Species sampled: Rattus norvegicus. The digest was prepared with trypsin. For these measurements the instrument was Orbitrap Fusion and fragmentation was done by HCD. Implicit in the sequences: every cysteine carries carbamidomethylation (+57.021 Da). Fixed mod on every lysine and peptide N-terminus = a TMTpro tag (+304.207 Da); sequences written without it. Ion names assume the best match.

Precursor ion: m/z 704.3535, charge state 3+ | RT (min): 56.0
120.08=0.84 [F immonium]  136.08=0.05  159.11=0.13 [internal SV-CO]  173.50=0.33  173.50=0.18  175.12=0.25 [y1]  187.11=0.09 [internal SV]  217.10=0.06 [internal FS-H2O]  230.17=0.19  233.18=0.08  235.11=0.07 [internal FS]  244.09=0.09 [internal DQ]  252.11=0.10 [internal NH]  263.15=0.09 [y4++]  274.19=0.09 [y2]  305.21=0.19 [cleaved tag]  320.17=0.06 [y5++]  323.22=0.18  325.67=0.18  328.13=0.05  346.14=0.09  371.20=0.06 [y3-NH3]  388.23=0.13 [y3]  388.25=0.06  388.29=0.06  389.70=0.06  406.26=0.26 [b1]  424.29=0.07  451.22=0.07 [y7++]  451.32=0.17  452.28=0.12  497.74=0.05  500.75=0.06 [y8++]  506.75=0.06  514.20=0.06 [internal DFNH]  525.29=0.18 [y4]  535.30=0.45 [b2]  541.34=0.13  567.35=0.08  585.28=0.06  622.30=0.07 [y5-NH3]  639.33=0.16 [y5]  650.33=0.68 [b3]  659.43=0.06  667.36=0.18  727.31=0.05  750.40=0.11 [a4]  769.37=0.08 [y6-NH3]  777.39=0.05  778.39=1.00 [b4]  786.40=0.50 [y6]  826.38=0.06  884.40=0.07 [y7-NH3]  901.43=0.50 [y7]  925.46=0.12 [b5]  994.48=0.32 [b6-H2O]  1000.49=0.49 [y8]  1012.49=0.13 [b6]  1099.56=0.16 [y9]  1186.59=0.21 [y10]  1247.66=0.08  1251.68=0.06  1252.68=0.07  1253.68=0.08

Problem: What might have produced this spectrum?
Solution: TEDQFSVVDFNHNVR [99%]

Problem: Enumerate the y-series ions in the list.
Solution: y1, y2, y3, y4, y5, y6, y7, y8, y9 and y10.

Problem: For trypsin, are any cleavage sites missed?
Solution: No.

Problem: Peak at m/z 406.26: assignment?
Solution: m/z: 406.26 | Ion: b1 | Description: the first residue (T), charge 1+